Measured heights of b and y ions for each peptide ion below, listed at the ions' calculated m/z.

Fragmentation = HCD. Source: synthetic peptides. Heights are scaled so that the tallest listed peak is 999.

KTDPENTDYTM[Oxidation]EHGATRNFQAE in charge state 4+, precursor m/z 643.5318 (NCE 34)
m/z 148.0604 h 999 ion y1
m/z 173.0921 h 45 ion b3++
m/z 219.0975 h 248 ion y2
m/z 221.6185 h 34 ion b4++
m/z 230.1499 h 82 ion b2
m/z 286.1397 h 43 ion b5++
m/z 345.1768 h 433 ion b3
m/z 393.6851 h 54 ion b7++
m/z 442.2296 h 132 ion b4
m/z 565.7705 h 122 ion y10++
m/z 571.2722 h 351 ion b5
m/z 630.2918 h 65 ion y11++
m/z 685.3151 h 179 ion b6
m/z 703.8095 h 97 ion y12++
m/z 742.3237 h 81 ion b19+++
m/z 754.3334 h 207 ion y13++
m/z 835.8650 h 198 ion y14++
m/z 893.3785 h 158 ion y15++
m/z 901.3898 h 143 ion b8
m/z 993.4749 h 224 ion y9
m/z 1130.5337 h 76 ion y10

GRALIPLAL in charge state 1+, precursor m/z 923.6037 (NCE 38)
m/z 203.1390 h 111 ion y2
m/z 214.1299 h 448 ion b2
m/z 285.1670 h 375 ion b3
m/z 316.2231 h 67 ion y3
m/z 398.2510 h 999 ion b4
m/z 413.2758 h 672 ion y4
m/z 511.3351 h 660 ion b5
m/z 526.3599 h 56 ion y5
m/z 608.3879 h 45 ion b6
m/z 721.4719 h 113 ion b7
m/z 792.5090 h 106 ion b8
m/z 866.5822 h 41 ion y8

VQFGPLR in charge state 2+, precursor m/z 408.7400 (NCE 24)
m/z 175.1190 h 36 ion y1
m/z 221.6423 h 15 ion y4++
m/z 228.1343 h 326 ion b2
m/z 359.2057 h 35 ion y6++
m/z 375.2027 h 23 ion b3
m/z 385.2558 h 38 ion y3
m/z 442.2773 h 211 ion y4
m/z 589.3456 h 999 ion y5
m/z 717.4042 h 84 ion y6

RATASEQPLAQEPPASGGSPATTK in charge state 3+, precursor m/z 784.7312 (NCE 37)
m/z 147.1128 h 95 ion y1
m/z 244.1348 h 25 ion b5++
m/z 248.1605 h 137 ion y2
m/z 308.6561 h 54 ion b6++
m/z 329.1932 h 20 ion b3
m/z 349.2082 h 130 ion y3
m/z 372.6854 h 148 ion b7++
m/z 400.2303 h 89 ion b4
m/z 403.2061 h 14 ion y9++
m/z 420.2453 h 21 ion y4
m/z 421.2118 h 195 ion b8++
m/z 477.7538 h 50 ion b9++
m/z 487.2511 h 275 ion y11++
m/z 487.2623 h 275 ion b5
m/z 513.2723 h 41 ion b10++
m/z 517.2980 h 399 ion y5
m/z 535.7775 h 587 ion y12++
m/z 600.2988 h 11 ion y13++
m/z 604.3301 h 52 ion y6
m/z 616.3049 h 373 ion b6
m/z 641.8229 h 23 ion b12++
m/z 661.3515 h 53 ion y7
m/z 718.3730 h 145 ion y8
m/z 744.3635 h 999 ion b7
m/z 805.4050 h 246 ion y9
m/z 841.4163 h 21 ion b8
m/z 876.4421 h 122 ion y10
m/z 954.5003 h 140 ion b9
m/z 973.4949 h 262 ion y11
m/z 1025.5375 h 170 ion b10
m/z 1070.5476 h 438 ion y12
m/z 1153.5961 h 74 ion b11
m/z 1199.5902 h 19 ion y13
m/z 1282.6385 h 202 ion b12
m/z 1398.6859 h 8 ion y15

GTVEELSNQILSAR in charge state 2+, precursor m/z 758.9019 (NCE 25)
m/z 175.1190 h 94 ion y1
m/z 246.1561 h 96 ion y2
m/z 258.1448 h 41 ion b3
m/z 333.1881 h 334 ion y3
m/z 387.1874 h 103 ion b4
m/z 446.2722 h 274 ion y4
m/z 516.2300 h 178 ion b5
m/z 559.3562 h 174 ion y5
m/z 629.3141 h 114 ion b6
m/z 630.3331 h 99 ion y11++
m/z 679.8674 h 57 ion y12++
m/z 687.4148 h 155 ion y6
m/z 716.3461 h 97 ion b7
m/z 801.4577 h 666 ion y7
m/z 888.4897 h 999 ion y8
m/z 1001.5738 h 485 ion y9
m/z 1071.5317 h 64 ion b10
m/z 1130.6165 h 307 ion y10
m/z 1184.6157 h 45 ion b11
m/z 1259.6591 h 210 ion y11
m/z 1358.7274 h 42 ion y12

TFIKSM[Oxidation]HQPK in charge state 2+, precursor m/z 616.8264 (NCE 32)
m/z 147.1128 h 143 ion y1
m/z 244.1656 h 999 ion y2
m/z 249.1234 h 902 ion b2
m/z 492.7684 h 583 ion y8++
m/z 743.3505 h 295 ion y6
m/z 871.4454 h 575 ion y7
m/z 989.4873 h 254 ion b8

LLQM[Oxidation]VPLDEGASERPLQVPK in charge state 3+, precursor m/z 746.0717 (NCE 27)
m/z 147.1128 h 24 ion y1
m/z 227.1754 h 89 ion b2
m/z 244.1656 h 178 ion y2
m/z 343.2340 h 17 ion y3
m/z 355.2340 h 94 ion b3
m/z 502.2694 h 120 ion b4
m/z 591.3355 h 31 ion y11++
m/z 601.3378 h 93 ion b5
m/z 655.8568 h 49 ion y12++
m/z 713.3702 h 51 ion y13++
m/z 769.9123 h 27 ion y14++
m/z 818.4387 h 999 ion y15++
m/z 867.9729 h 207 ion y16++
m/z 941.4906 h 187 ion y17++
m/z 997.0248 h 83 ion b18++
m/z 1005.5198 h 109 ion y18++
m/z 1053.6051 h 8 ion y9
m/z 1310.7063 h 10 ion y12
m/z 1635.8701 h 12 ion y15